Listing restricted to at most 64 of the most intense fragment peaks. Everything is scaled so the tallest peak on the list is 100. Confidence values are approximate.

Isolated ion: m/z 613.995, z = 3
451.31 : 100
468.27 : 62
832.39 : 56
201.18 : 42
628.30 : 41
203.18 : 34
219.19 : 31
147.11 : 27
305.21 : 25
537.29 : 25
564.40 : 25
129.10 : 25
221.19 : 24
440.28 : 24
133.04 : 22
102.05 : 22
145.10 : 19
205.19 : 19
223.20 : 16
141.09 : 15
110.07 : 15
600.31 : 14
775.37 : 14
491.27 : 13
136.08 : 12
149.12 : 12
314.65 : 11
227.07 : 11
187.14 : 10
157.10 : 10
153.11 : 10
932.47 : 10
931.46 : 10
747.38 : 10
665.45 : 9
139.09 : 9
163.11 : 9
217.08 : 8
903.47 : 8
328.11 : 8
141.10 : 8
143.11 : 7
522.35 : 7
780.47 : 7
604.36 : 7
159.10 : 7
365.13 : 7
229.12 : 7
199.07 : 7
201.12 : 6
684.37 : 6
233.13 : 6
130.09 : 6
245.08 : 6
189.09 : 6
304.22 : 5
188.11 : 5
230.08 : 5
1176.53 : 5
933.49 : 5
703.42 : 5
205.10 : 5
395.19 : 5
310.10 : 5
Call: [+304.2054]-YC[+57.0215]FGVEDTLK[+304.2054] (confidence 99%)
Monoisotopic mass: 1838.9698 Da
Stretches of unproven order: none
Marked peaks: 451.31 y1; 564.40 y2; 665.45 y3; 780.47 y4; 468.27 b1; 628.30 b2; 775.37 b3; 832.39 b4; 931.46 b5; 440.28 a1; 600.31 a2; 747.38 a3; 903.47 a5; 365.13 C[+57.0215]FG internal; 102.05 imm E; 133.04 imm C(cam); 136.08 imm Y; 305.21 intact tag; 932.47 b5 13C

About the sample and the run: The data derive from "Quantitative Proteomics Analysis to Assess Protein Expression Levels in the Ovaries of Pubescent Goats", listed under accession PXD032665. Species: Capra hircus. Sample conditions: strain: Anhui white goat; material: ovary; itraq mix: prepubertal and pubertal ovaries. For digestion, trypsin was used. Mass spectrometer: Q Exactive HF.